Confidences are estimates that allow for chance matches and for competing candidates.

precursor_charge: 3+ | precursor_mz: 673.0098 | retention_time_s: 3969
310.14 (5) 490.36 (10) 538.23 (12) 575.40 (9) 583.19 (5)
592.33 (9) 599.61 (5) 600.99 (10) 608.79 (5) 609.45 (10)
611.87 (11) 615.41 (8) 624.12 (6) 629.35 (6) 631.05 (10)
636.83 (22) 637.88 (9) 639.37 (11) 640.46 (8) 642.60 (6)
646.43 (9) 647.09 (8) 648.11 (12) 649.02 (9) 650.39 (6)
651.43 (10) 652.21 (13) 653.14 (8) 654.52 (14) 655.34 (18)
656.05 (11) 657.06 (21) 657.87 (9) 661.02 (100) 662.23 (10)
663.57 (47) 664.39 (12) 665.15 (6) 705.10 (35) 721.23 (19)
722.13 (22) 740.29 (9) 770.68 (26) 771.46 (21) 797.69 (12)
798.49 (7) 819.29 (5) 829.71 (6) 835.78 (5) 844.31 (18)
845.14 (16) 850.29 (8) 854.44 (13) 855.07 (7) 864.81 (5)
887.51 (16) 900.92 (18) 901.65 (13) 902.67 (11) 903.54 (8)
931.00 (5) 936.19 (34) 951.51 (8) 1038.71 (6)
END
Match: (cam)-IHNVALNC(cam)STQLADLYK
Probability correct: 50%
Could also be: IH(cam)NVALNC(cam)STQLADLYK - 15%
Neutral mass: 2016.008 Da
Peaks accounted for, assuming the first:
y2 310.14
y4 538.23
y6 722.13
y7 850.29
y10++ 599.61
y11++ 657.06
b7 819.29
b8++ 490.36
b14++ 797.69
b15++ 854.44
b16++ 936.19
b6 or b12++ 705.10

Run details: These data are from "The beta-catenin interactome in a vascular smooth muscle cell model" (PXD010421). The sample originates from Rattus norvegicus. Experimental condition: strain: A10 (ATCC CRL-1476); material: aortic vascular smooth muscle cells; medium: high glucose DMEM with 10% fetal bovine serum; treatment: rabbit serum control pull-down; extract: immunoprecipitate eluate. Protein cleavage by trypsin. Mass spectrometer: LTQ Orbitrap Elite. Fragmentation method: CID. MS2 resolution: low (0.5 m/z tolerance).